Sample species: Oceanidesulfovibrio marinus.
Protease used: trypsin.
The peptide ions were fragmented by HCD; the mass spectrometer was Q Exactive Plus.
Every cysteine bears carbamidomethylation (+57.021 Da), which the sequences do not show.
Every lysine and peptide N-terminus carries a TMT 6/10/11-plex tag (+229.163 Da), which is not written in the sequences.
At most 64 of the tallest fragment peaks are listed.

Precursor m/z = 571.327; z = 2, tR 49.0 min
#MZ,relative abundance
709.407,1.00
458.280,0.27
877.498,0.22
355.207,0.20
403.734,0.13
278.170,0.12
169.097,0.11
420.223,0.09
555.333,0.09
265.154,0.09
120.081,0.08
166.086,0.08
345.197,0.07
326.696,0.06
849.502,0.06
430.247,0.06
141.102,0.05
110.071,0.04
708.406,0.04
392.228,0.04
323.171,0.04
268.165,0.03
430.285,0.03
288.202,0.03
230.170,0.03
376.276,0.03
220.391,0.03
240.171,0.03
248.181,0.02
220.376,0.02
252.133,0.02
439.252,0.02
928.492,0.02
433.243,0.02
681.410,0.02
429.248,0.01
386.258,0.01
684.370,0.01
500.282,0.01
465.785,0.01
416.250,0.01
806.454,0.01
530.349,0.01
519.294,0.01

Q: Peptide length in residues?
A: 9 residues long.

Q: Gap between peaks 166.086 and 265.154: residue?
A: A difference of 99.068 is observed; it matches valine (V), residue mass 99.068.

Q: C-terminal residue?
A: Phenylalanine, symbol F.

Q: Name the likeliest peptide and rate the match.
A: DLPPGPAVF, 99%

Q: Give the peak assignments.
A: {"166.086": "y1+", "265.154": "y2+", "433.243": "y4+", "684.370": "y7+", "345.197": "b1+", "458.280": "b2+", "555.333": "b3+", "709.407": "b5+", "806.454": "b6+", "877.498": "b7+", "430.285": "a2+", "681.410": "a5+", "849.502": "a7+", "141.102": "PA-CO internal", "169.097": "PA internal", "252.133": "PPG internal", "268.165": "PAV internal", "323.171": "PGPA internal", "420.223": "PPGPA internal", "519.294": "PPGPAV internal", "120.081": "Imm-F", "230.170": "intact tag"}

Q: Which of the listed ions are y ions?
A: y1, y2, y4 and y7.